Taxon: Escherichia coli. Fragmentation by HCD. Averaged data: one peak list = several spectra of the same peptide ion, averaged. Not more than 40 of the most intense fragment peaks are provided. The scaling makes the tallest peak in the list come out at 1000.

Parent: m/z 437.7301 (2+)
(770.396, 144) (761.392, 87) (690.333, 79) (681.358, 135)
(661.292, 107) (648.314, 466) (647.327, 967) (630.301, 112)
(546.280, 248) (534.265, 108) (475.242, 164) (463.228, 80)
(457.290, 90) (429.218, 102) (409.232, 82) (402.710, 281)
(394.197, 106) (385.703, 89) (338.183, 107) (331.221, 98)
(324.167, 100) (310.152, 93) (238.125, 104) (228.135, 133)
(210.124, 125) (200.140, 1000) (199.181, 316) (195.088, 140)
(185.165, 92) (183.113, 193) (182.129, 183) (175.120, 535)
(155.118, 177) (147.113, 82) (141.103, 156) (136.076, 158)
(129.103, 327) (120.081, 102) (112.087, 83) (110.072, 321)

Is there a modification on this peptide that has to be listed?
No modifications to list.

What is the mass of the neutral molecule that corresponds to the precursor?
The neutral mass is 873.446 Da, from (m/z − 1.00728) × 2.

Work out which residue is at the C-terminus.
Arginine, symbol R.

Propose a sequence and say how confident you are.
* NITAHYR 0.99

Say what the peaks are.
y1 at 175.120, y2 at 338.183, y3 at 475.242, y4 at 546.280, y5 at 647.327, y5++ at 324.167, b2 at 228.135, y5-NH3 at 630.301, b2-H2O at 210.124, a2 at 200.140, precursor-NH3++ at 429.218, internal-TAH at 310.152, H immonium at 110.072, R-NH3 immonium at 112.087, Y immonium at 136.076

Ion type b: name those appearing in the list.
b2.

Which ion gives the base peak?
The signal at m/z 200.140 is annotated a2: the first 2 residues (NI), charge 1+, minus CO.

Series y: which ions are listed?
y1, y2, y3, y4 and y5.